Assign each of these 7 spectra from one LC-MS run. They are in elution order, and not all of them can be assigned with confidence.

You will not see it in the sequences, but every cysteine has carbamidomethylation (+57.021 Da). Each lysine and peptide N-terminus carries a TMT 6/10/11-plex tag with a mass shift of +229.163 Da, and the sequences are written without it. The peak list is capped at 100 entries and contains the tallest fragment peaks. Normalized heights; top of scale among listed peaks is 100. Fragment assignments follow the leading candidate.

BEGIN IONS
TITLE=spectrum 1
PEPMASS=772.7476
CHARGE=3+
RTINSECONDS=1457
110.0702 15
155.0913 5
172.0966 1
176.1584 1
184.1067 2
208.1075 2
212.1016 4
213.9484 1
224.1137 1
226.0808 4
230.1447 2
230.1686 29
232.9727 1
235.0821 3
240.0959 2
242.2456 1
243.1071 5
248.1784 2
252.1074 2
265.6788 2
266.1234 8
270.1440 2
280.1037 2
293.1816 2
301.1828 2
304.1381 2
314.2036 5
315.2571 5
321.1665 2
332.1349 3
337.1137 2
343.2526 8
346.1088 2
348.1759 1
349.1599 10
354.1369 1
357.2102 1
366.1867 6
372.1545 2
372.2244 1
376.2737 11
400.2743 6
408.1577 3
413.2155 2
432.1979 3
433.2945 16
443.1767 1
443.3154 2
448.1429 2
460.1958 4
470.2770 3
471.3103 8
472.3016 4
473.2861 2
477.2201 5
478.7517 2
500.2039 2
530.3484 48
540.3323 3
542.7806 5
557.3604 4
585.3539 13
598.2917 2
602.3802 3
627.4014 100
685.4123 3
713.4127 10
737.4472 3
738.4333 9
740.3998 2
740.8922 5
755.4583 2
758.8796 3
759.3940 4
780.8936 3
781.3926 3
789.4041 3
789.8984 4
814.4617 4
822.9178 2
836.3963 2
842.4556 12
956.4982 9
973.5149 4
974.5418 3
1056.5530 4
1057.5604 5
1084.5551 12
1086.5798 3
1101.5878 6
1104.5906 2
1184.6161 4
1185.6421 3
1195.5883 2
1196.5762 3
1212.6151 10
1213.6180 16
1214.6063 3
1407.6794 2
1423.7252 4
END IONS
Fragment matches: 376.2737 is y1 +K; 433.2945 is y2 +G; 530.3484 is y3 +P; 265.6788 is y3++; 627.4014 is y4 +P; 314.2036 is y4++; 755.4583 is y5 +Q; 343.2526 is b1 +L; 400.2743 is b2 +G; 471.3103 is b3 +A; 585.3539 is b4 +N; 713.4127 is b5 +Q; 842.4556 is b6 +E; 956.4982 is b7 +N; 1084.5551 is b8 +Q; 1212.6151 is b9 +Q; 780.8936 is b12++ +PNH; 738.4333 is y5-NH3; 1086.5798 is y8-NH3; 1195.5883 is b9-NH3; 836.3963 is b13-NH3++; 315.2571 is a1; 443.3154 is a3; 557.3604 is a4; 685.4123 is a5; 814.4617 is a6; 1056.5530 is a8; 1184.6161 is a9; 184.1067 is internal-PN-CO; 212.1016 is internal-PN; 224.1137 is internal-NH-CO; 243.1071 is internal-NQ; 252.1074 is internal-NH; 266.1234 is internal-HQ; 349.1599 is internal-PNH; 477.2201 is internal-QPNH; 110.0702 is immonium H; 230.1686 is tag ion; 781.3926 is b12++ isotope; 1057.5604 is a8 isotope; 1213.6180 is b9 isotope
Match: LGANQENQQPNHQPPGK picked at isotope +1 (prob. 0.98)
Theoretical neutral mass: 2314.2184 Da
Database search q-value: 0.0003
Source protein: Kinesin-like protein KIF20A (Kif20a, P97329)
Taxon: Mus musculus
Order taken from the database: P10-H12

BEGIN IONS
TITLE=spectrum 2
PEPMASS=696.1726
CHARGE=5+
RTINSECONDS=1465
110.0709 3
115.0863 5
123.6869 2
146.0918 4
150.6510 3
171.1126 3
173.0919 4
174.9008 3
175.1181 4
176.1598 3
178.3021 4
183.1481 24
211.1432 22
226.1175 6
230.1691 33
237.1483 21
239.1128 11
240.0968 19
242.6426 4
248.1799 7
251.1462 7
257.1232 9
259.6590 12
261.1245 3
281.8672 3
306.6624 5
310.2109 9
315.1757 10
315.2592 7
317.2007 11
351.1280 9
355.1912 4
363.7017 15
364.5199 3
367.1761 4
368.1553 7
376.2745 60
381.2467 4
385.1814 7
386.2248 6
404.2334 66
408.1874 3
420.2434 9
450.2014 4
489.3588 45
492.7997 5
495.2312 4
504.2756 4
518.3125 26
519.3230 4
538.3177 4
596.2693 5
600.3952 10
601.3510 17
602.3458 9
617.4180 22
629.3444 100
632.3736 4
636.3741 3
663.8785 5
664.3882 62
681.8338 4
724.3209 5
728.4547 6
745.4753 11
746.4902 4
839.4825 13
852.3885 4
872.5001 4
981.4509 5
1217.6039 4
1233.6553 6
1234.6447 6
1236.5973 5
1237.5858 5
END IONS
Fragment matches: 376.2745 is y1 +K; 489.3588 is y2 +I; 617.4180 is y3 +Q; 745.4753 is y4 +Q; 317.2007 is b1 +S; 404.2334 is b2 +S; 629.3444 is b4 +PQ; 839.4825 is b6 +PL; 600.3952 is y3-NH3; 728.4547 is y4-NH3; 386.2248 is b2-H2O; 601.3510 is a4; 171.1126 is internal-VA; 173.0919 is internal-AT; 183.1481 is internal-PL-CO; 211.1432 is internal-PL; 226.1175 is internal-PQ; 257.1232 is internal-QQ; 310.2109 is internal-PLV; 381.2467 is internal-PLVA; 385.1814 is internal-QQQ; 724.3209 is internal-PSQHHH; 110.0709 is immonium H; 230.1691 is tag ion
Match: SSPQPLVATPSQHHHQQQQQQQQQIK picked at isotope +2 (prob. 0.60)

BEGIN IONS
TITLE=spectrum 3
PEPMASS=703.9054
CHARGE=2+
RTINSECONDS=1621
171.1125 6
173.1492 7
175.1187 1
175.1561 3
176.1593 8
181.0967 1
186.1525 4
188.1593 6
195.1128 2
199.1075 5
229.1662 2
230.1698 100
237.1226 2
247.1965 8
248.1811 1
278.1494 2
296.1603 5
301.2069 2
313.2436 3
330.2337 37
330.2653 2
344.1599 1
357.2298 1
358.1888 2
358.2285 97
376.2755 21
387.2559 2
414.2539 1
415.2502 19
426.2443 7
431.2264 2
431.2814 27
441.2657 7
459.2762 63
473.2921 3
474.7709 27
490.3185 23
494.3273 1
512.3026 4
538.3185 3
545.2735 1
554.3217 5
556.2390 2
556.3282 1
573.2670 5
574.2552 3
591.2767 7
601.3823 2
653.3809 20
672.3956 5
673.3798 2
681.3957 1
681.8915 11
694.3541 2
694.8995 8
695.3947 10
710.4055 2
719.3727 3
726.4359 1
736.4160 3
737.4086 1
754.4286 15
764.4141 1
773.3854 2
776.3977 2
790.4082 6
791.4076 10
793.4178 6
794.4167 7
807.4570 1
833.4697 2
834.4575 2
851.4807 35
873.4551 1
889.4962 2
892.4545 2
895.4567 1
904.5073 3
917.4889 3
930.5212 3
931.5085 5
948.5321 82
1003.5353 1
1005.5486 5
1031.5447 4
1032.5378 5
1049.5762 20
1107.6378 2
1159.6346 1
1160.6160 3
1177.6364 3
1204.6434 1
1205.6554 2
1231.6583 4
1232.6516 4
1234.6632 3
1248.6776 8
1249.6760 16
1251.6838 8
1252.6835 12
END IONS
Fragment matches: 376.2755 is y1 +K; 490.3185 is y2 +N; 851.4807 is y5 +PTY; 426.2443 is y5++; 948.5321 is y6 +P; 474.7709 is y6++; 1049.5762 is y7 +T; 358.2285 is b1 +Q; 459.2762 is b2 +T; 556.3282 is b3 +P; 653.3809 is b4 +P; 754.4286 is b5 +T; 917.4889 is b6 +Y; 473.2921 is y2-NH3; 833.4697 is y5-H2O; 834.4575 is y5-NH3; 930.5212 is y6-H2O; 931.5085 is y6-NH3; 441.2657 is b2-H2O; 538.3185 is b3-H2O; 736.4160 is b5-H2O; 737.4086 is b5-NH3; 330.2337 is a1; 431.2814 is a2; 726.4359 is a5; 889.4962 is a6; 694.8995 is p-H2O++; 695.3947 is p-NH3++; 171.1125 is internal-TP-CO; 181.0967 is internal-TP-H2O; 195.1128 is internal-PP; 199.1075 is internal-TP; 278.1494 is internal-TPP-H2O; 296.1603 is internal-TPP; 573.2670 is internal-PPTYN; 230.1698 is tag ion
Match: QTPPTYNK (prob. 0.99)
Theoretical neutral mass: 1405.7971 Da
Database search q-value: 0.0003
Order taken from the database: none

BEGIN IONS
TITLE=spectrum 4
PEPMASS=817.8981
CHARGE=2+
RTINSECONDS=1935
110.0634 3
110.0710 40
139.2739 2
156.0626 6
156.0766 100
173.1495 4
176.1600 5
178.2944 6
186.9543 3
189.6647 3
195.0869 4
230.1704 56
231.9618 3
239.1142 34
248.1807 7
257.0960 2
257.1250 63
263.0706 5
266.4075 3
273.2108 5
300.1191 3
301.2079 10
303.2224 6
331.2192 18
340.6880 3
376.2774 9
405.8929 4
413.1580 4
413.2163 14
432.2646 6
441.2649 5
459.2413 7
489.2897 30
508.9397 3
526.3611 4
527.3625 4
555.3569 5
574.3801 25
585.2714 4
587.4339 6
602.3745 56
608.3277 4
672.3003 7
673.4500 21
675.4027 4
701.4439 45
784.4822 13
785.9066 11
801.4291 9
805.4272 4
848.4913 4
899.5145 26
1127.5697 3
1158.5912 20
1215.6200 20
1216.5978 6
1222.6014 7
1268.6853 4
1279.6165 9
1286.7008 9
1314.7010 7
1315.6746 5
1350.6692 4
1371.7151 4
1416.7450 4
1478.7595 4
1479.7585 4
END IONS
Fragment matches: 156.0766 is y1 +H; 257.1250 is y2 +T; 413.2163 is y4 +GV; 585.2714 is y6 +GD; 672.3003 is y7 +S; 331.2192 is b1 +T; 432.2646 is b2 +T; 489.2897 is b3 +G; 602.3745 is b4 +I; 701.4439 is b5 +V; 848.4913 is b6 +M[Oxidation]; 1222.6014 is b10; 1279.6165 is b11 +G; 239.1142 is y2-H2O; 784.4822 is b6-CH4SO; 899.5145 is b7-CH4SO; 1158.5912 is b10-CH4SO; 1215.6200 is b11-CH4SO; 303.2224 is a1; 574.3801 is a4; 673.4500 is a5; 785.9066 is p-CH4SO++; 263.0706 is internal-M[Oxidation]D; 110.0710 is immonium H; 230.1704 is tag ion
Match: TTGIVM[Oxidation]DSGDGVTH (prob. 0.99)
Theoretical neutral mass: 1633.7820 Da
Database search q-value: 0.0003
Order taken from the database: G9-D10

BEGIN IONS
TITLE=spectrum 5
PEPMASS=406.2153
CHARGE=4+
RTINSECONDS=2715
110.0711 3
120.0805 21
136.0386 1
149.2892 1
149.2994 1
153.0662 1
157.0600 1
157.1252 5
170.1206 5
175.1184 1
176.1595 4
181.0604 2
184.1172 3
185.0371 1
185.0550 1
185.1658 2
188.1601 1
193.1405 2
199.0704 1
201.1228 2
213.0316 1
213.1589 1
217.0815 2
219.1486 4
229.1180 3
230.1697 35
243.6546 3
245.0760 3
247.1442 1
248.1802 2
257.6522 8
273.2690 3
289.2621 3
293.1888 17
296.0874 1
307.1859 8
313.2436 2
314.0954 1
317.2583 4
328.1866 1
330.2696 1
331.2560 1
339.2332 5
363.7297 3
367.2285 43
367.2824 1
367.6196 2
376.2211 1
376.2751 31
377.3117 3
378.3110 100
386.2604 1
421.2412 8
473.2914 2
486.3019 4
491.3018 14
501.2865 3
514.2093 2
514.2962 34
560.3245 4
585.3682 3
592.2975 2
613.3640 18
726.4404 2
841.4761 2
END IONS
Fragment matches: 376.2751 is y1 +K; 491.3018 is y2 +D; 367.2285 is b1 +H; 184.1172 is b1++; 514.2962 is b2 +F; 257.6522 is b2++; 613.3640 is b3 +V; 307.1859 is b3++; 363.7297 is b4++ +L; 841.4761 is b5 +D; 421.2412 is b5++; 473.2914 is y2-H2O; 339.2332 is a1; 486.3019 is a2; 585.3682 is a3; 185.1658 is internal-VL-CO; 201.1228 is internal-LD-CO; 213.1589 is internal-VL; 217.0815 is internal-DE-CO; 219.1486 is internal-FV-CO; 229.1180 is internal-LD; 245.0760 is internal-DE; 247.1442 is internal-FV; 328.1866 is internal-VLD; 110.0711 is immonium H; 120.0805 is immonium F; 230.1697 is tag ion
Match: HFVLDECDK picked at isotope +1 (prob. 0.90)
Theoretical neutral mass: 1619.8383 Da
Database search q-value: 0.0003
Order taken from the database: E6-C7

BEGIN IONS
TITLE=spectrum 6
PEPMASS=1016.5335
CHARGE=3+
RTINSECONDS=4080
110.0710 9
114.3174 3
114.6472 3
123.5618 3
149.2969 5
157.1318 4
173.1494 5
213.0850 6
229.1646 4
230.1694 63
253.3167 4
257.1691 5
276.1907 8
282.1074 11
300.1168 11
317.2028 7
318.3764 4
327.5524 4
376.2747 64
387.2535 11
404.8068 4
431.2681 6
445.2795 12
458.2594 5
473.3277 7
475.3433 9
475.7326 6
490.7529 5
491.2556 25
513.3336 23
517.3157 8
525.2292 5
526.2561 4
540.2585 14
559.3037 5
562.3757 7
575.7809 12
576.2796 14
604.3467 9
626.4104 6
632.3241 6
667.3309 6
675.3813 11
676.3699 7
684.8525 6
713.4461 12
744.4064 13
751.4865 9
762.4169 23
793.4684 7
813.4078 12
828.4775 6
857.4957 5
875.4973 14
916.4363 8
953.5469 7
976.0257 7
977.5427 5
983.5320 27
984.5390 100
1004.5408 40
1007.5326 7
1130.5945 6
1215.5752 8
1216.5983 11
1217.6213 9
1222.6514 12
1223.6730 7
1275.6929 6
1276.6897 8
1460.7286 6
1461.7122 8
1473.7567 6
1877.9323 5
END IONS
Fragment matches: 376.2747 is y1 +K; 513.3336 is y2 +H; 257.1691 is y2++; 626.4104 is y3 +L; 713.4461 is y4 +S; 828.4775 is y5 +D; 1130.5945 is y8 +SSQ; 317.2028 is b1 +S; 517.3157 is b3 +SL; 604.3467 is b4 +S; 675.3813 is b5 +A; 762.4169 is b6 +S; 875.4973 is b7 +L; 1004.5408 is b8 +E; 1473.7567 is b13; 744.4064 is b6-H2O; 857.4957 is b7-H2O; 282.1074 is internal-PDS-H2O; 300.1168 is internal-PDS; 110.0710 is immonium H; 230.1694 is tag ion
Match: SSLSASLEPDSLGLGSANSSQDSLHK picked at isotope +2 (prob. 0.95)
Theoretical neutral mass: 3044.5668 Da
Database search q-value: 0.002
Source protein: Liprin-alpha-2 (Ppfia2, Q8BSS9)
Taxon: Mus musculus
Order taken from the database: S2-L3, P9-G13, L14-N18, S19-Q21

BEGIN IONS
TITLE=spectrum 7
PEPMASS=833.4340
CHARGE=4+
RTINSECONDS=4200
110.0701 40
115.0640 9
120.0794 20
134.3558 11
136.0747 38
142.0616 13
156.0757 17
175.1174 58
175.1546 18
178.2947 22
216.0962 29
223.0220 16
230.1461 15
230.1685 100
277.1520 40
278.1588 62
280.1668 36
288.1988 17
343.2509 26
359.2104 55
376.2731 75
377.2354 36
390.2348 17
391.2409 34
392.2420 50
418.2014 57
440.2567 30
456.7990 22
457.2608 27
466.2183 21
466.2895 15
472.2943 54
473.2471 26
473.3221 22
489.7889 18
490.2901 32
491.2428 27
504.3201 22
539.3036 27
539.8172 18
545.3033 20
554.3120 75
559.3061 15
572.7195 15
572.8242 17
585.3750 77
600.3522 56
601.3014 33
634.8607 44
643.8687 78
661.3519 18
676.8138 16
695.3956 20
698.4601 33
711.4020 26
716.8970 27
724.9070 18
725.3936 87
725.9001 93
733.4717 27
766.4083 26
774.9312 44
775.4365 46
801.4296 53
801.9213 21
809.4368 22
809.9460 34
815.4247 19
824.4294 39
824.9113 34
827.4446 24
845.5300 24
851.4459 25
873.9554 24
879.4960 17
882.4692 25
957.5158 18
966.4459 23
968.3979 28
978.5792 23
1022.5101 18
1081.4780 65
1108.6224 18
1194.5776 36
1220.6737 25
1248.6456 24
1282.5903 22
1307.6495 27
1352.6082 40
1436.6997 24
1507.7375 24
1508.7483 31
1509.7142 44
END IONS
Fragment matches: 175.1174 is y1 +R; 473.2471 is y4 +SPN; 601.3014 is y5 +Q; 851.4459 is y7 +HL; 1081.4780 is y9 +DD; 1352.6082 is y12 +AEA; 676.8138 is y12++; 456.7990 is b4++; 600.3522 is b7++ +ATD; 643.8687 is b8++ +S; 725.3936 is b9++ +Y; 774.9312 is b10++ +V; 882.4692 is b12++ +SQ; 634.8607 is b8-H2O++; 716.8970 is b9-NH3++; 766.4083 is b10-NH3++; 809.4368 is b11-H2O++; 809.9460 is b11-NH3++; 873.9554 is b12-NH3++; 110.0701 is immonium H; 136.0747 is immonium Y; 230.1685 is tag ion; 725.9001 is b9++ isotope; 775.4365 is b10++ isotope
Match: VKPEATDSYVSQLTAEADDHLQSPNR picked at isotope +1 (prob. 0.90)
Theoretical neutral mass: 3328.6941 Da
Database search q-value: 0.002
Source protein: Adhesion G protein-coupled receptor L2 (Adgrl2, Q8JZZ7)
Taxon: Mus musculus
Order taken from the database: V1-E4, A5-D7, S11-Q12, L13-T14, A15-A17, H20-L21, S23-N25

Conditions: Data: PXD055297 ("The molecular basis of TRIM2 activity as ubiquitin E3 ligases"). The study covers Homo sapiens and Mus musculus. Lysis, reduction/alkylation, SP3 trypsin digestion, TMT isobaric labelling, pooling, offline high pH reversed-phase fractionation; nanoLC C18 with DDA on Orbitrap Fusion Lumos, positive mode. Experimental condition: method: TMT isobaric labelling, high pH reversed-phase fractionation, nanoLC-MS/MS DDA; fraction: fraction 11. Cleavage enzyme: trypsin. Fragmentation type: HCD.